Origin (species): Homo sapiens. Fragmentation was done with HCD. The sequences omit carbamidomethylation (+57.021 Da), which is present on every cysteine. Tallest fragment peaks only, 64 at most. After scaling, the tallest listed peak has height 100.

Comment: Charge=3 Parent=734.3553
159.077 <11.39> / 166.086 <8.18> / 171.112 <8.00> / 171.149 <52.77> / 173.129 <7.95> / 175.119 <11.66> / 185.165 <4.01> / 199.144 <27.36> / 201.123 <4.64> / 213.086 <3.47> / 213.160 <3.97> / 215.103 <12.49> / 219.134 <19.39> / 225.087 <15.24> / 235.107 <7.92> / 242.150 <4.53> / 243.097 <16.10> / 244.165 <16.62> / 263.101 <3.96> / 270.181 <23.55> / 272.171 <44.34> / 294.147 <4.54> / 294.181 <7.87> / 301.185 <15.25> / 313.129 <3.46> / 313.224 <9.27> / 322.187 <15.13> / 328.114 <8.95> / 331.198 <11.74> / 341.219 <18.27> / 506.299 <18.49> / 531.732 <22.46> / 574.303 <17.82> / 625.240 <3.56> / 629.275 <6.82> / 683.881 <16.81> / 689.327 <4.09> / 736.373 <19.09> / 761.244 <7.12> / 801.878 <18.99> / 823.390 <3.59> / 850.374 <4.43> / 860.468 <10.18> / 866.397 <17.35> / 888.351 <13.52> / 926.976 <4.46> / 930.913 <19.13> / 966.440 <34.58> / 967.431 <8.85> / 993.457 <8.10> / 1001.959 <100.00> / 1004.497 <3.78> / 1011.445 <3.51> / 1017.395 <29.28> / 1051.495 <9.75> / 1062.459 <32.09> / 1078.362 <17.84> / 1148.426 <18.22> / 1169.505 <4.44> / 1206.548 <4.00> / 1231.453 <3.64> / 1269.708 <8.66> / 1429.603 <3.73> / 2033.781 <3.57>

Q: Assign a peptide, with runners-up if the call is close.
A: VVAAEEGEREQNSLDSWGPK
Estimated confidence: high, 99%

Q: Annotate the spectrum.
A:
y2	244.165
y3	301.185
y5	574.303
y6	689.327
y14++	801.878
y15++	866.397
y16++	930.913
y17++	966.440
y18++	1001.959
y19++	1051.495
b2	199.144
b3	270.181
b4	341.219
y18-NH3++	993.457
a2	171.149
a4	313.224
int(VA)	171.112
int(SL-CO)	173.129
int(SL)	201.123
int(VAA)	242.150

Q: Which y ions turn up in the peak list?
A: y2, y3, y5, y6, y14, y15, y16, y17, y18 and y19.

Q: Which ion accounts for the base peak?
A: At m/z 1001.959: y18++, corresponding to the last 18 residues (AAEEGEREQNSLDSWGPK), charge 2+.

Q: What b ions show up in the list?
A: b2, b3 and b4.

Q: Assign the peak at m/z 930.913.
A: m/z 930.913, ion y16++, the last 16 residues (EEGEREQNSLDSWGPK), charge 2+.